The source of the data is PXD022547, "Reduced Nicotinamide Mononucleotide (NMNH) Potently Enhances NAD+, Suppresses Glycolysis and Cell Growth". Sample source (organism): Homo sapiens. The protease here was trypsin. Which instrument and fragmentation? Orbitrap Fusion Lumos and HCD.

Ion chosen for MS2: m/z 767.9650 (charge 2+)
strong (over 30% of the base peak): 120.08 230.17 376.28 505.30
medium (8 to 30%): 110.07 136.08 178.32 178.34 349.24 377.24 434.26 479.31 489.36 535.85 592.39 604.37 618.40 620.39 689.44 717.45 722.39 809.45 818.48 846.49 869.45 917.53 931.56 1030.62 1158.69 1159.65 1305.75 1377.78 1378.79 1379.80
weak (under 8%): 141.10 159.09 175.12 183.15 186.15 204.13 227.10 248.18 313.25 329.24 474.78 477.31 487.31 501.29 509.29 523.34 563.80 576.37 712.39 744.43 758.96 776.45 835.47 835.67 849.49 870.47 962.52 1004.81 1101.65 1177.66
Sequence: [TMT6plex]-FGAVLEALEK[TMT6plex] - high, 99%
Modified residues: a TMT 6/10/11-plex tag on the N-terminus and a TMT 6/10/11-plex tag on K10
Molecular formula: C66[13C]8H121N13[15N]2O19
Calculated monoisotopic mass: 1533.9172 Da
Mass error: -1.2 ppm
Backbone bonds with an ion: 9 of 9
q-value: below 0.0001
Organism: Homo sapiens
Observed mass: 1533.915 Da
Order not shown by the fragments: none
Fragment ions:
mz,ion
120.08,imm(F)
230.17,whole tag
349.24,a1
376.28,y1
377.24,b1
434.26,b2
477.31,a3
487.31,y2-H2O
505.30,b3
576.37,a4
604.37,b4
618.40,y3
689.44,y4
717.45,b5
758.96,p-H2O^2
818.48,y5
846.49,b6
917.53,b7
931.56,y6
1030.62,b8
1158.69,y9
1159.65,b9